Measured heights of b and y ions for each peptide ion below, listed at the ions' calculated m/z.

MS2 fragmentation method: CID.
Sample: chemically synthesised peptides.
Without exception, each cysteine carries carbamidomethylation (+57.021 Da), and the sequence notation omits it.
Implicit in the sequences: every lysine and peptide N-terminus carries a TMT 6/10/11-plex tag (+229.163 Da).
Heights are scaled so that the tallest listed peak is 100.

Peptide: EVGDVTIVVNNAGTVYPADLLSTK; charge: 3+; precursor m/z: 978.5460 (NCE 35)
BEGIN PEAKS
1236.70=100 (y9)
1073.64=53 (y8)
905.55=45 (y6)
790.52=31 (y5)
946.52=27 (y16 2+)
943.53=25 (b7)
618.86=20 (y9 2+)
1042.60=16 (b8)
1141.67=16 (b9)
376.28=14 (y1)
1697.93=14 (b15)
1238.68=12 (y22 2+)
564.36=8 (y3)
782.94=8 (y13 2+)
1103.12=8 (y19 2+)
1335.77=8 (y10)
477.32=6 (y2)
537.32=6 (y8 2+)
677.44=6 (y4)
729.40=6 (b5)
747.42=6 (y12 2+)
830.45=6 (b6)
896.99=6 (y15 2+)
1255.71=6 (b10)
1493.84=6 (y12)
359.21=4 (b1)
458.28=4 (b2)
996.05=4 (y17 2+)
1152.65=4 (y20 2+)
1369.75=4 (b11)
1440.79=4 (b12)
1564.88=4 (y13)
515.30=2 (b3)
718.91=2 (y11 2+)
1052.60=2 (y18 2+)
1436.82=2 (y11)
1497.81=2 (b13)
END PEAKS

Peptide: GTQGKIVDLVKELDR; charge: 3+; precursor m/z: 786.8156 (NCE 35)
BEGIN PEAKS
1092.66=100 (b14 2+)
1101.68=55 (y7)
629.38=37 (b8 2+)
551.35=29 (y7 2+)
1257.76=15 (b8)
978.61=12 (b12 2+)
735.46=8 (b10 2+)
685.92=6 (b9 2+)
522.33=5 (b6 2+)
465.79=4 (b5 2+)
571.87=4 (b7 2+)
714.93=4 (y10 2+)
914.09=4 (b11 2+)
1035.15=4 (b13 2+)
1043.66=4 (b6)
1216.71=4 (y8)
403.23=3 (y3)
889.53=3 (y5)
516.30=2 (b3)
532.27=2 (y4)
608.86=2 (y8 2+)
658.39=2 (y9 2+)
922.07=2 (y12 2+)
930.58=2 (b5)
988.60=2 (y6)
1036.63=2 (y14 2+)
1142.73=2 (b7)
1315.78=2 (y9)
494.80=1 (y6 2+)
573.32=1 (b4)
986.10=1 (y13 2+)
END PEAKS

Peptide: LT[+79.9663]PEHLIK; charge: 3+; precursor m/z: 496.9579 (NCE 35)
BEGIN PEAKS
483.30=100 (y6 2+)
444.21=98 (b5 2+)
489.36=81 (y2)
602.44=61 (y3)
370.26=43 (y4 2+)
376.28=43 (y1)
750.36=23 (b4)
524.27=17 (b2)
500.76=8 (b6 2+)
557.30=8 (b7 2+)
434.78=6 (y5 2+)
887.42=5 (b5)
739.50=4 (y4)
343.25=2 (b1)
END PEAKS

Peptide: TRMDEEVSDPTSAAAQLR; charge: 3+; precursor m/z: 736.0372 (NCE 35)
BEGIN PEAKS
646.80=100 (b9 2+)
914.51=44 (y9)
367.20=10 (b4 2+)
716.40=8 (y7)
409.23=7 (y8 2+)
496.24=6 (b6 2+)
545.77=4 (b7 2+)
558.34=4 (y5)
589.29=4 (b8 2+)
695.33=4 (b10 2+)
817.45=4 (y8)
431.72=3 (b5 2+)
629.37=3 (y6)
860.40=3 (y16 2+)
1292.60=3 (b9)
457.76=2 (y9 2+)
487.30=2 (y4)
558.79=2 (y11 2+)
618.36=2 (b3)
672.84=2 (y13 2+)
1016.50=2 (b17 2+)
1029.53=2 (y10)
1116.56=2 (y11)
331.22=1 (b1)
416.26=1 (y3)
608.32=1 (y12 2+)
789.37=1 (b12 2+)
794.88=1 (y15 2+)
824.89=1 (b13 2+)
895.93=1 (b15 2+)
959.95=1 (b16 2+)
991.47=1 (b6)
1090.54=1 (b7)
END PEAKS

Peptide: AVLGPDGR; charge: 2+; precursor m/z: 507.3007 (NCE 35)
BEGIN PEAKS
782.46=100 (b6)
232.14=66 (y2)
501.24=56 (y5)
400.28=18 (b2)
570.38=12 (b4)
513.36=11 (b3)
301.21=10 (b1)
713.39=8 (y7)
614.33=7 (y6)
839.48=5 (b7)
175.12=4 (y1)
444.22=2 (y4)
END PEAKS

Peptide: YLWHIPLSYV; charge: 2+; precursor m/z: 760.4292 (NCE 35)
BEGIN PEAKS
942.54=100 (b5)
578.32=63 (y5)
692.40=32 (b3)
701.89=27 (b9 2+)
576.84=21 (b7 2+)
829.46=21 (b4)
471.77=15 (b5 2+)
620.36=12 (b8 2+)
691.40=7 (y6)
520.30=6 (b6 2+)
368.18=4 (y3)
506.32=3 (b2)
828.46=3 (y7)
281.15=2 (y2)
393.23=2 (b1)
414.73=1 (y7 2+)
481.27=1 (y4)
1014.54=1 (y8)
END PEAKS

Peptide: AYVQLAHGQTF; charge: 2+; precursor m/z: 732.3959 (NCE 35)
BEGIN PEAKS
649.86=100 (b10 2+)
599.33=88 (b9 2+)
875.52=66 (b6)
506.79=33 (b7 2+)
804.48=29 (b5)
535.30=27 (b8 2+)
589.27=23 (y5)
1012.58=23 (b7)
691.40=19 (b4)
660.31=11 (y6)
464.27=7 (b2)
563.34=7 (b3)
1069.60=7 (b8)
301.21=5 (b1)
773.39=5 (y7)
1163.58=5 (y10)
1000.52=3 (y9)
267.13=2 (y2)
452.21=2 (y4)
387.20=1 (y7 2+)
395.19=1 (y3)
500.76=1 (y9 2+)
END PEAKS

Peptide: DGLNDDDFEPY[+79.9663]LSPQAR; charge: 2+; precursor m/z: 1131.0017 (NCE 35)
BEGIN PEAKS
1011.47=100 (y8)
1250.54=73 (b9)
974.43=72 (b7)
1287.58=52 (y10)
859.40=38 (b6)
1121.49=37 (b8)
744.37=32 (b5)
1402.60=31 (y11)
1517.63=23 (y12)
1916.81=14 (y16)
471.27=11 (y4)
629.35=11 (b4)
345.20=10 (b1)
558.30=8 (y5)
671.38=6 (y6)
958.91=6 (y16 2+)
1703.70=6 (b12)
515.30=5 (b3)
930.40=5 (y15 2+)
816.83=4 (y13 2+)
570.76=3 (y9 2+)
701.81=3 (y11 2+)
914.41=3 (y7)
1347.59=3 (b10)
1590.62=3 (b11)
374.21=2 (y3)
402.22=2 (b2)
644.29=2 (y10 2+)
873.85=2 (y14 2+)
1632.66=2 (y13)
1746.70=2 (y14)
1790.74=2 (b13)
1887.79=2 (b14)
END PEAKS